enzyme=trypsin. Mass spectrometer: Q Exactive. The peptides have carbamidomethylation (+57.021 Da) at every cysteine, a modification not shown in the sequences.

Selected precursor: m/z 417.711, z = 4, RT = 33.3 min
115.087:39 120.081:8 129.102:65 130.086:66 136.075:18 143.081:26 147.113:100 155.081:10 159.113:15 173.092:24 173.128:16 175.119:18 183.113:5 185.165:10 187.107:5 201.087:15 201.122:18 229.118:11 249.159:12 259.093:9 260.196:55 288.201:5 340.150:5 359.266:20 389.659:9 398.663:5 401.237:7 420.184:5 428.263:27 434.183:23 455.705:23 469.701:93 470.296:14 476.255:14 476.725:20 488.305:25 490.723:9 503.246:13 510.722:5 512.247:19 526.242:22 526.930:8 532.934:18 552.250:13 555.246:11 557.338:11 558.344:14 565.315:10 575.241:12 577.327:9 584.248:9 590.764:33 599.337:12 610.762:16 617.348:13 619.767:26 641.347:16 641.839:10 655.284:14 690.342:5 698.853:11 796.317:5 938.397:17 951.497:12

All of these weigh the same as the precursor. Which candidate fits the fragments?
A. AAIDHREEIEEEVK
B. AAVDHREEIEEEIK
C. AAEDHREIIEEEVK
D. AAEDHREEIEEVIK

D

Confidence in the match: near certain
Peak labels:
147.113	y(1) +K
260.196	y(2) +I
359.266	y(3) +V
488.305	y(4) +E
617.348	y(5) +E
641.347	y(10)++
698.853	y(11)++ +D
532.934	y(13)+++ +AE
143.081	b(2) +AA
938.397	b(8)
469.701	b(8)++
526.242	b(9)++ +I
590.764	b(10)++ +E
655.284	b(11)++ +E
129.102	y(1)-H2O
130.086	y(1)-NH3
470.296	y(4)-H2O
599.337	y(5)-H2O
690.342	y(11)-NH3++
115.087	a(2)
173.092	internal AE-CO
201.087	internal AE
201.122	internal EV-CO
229.118	internal EV
259.093	internal EE
552.250	internal HREE